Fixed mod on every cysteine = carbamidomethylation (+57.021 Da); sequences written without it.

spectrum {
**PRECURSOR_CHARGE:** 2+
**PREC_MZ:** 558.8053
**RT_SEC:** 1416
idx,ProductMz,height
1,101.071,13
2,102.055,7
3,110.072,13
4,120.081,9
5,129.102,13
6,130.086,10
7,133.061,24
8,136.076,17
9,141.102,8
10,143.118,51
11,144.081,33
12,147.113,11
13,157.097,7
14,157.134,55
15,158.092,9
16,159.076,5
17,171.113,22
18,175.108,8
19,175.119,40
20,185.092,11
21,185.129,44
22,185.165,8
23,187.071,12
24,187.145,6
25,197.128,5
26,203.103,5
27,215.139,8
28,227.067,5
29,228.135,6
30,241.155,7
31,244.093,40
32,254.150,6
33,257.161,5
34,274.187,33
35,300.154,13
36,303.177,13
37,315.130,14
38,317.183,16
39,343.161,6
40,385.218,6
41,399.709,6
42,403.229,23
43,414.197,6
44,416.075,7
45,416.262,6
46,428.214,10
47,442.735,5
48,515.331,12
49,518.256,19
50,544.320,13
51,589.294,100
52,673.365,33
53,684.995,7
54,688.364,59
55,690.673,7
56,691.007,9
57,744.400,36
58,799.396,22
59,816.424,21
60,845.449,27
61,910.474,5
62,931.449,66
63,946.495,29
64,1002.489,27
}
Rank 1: GITTAEQLGAR
ID confidence: firm
Modified residues: none; Theoretical neutral mass: 1115.5935 Da; Precursor mass error: +2.3 ppm; Matched intensity: 27%; Cleavages seen: 8 of 10; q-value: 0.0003; Neutral mass: 1115.596 Da; Order not fixed by the main ion series: G1-I2, G9-A10
Peak labels: y1 = 175.119 | y3 = 303.177 | y4 = 416.262 | y5 = 544.320 | y6 = 673.365 | y7 = 744.400 | y8 = 845.449 | y9 = 946.495 | b2 = 171.113 | y1-NH3 = 158.092 | b3-H2O = 254.150 | a2 = 143.118 | internal-EQLG = 428.214 | imm Q = 101.071 | imm E = 102.055

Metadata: Species listed for the study: Homo sapiens and Mycobacterium tuberculosis H37Rv. Proteins were proteolysed with trypsin. Spectra were acquired on Q Exactive HF-X.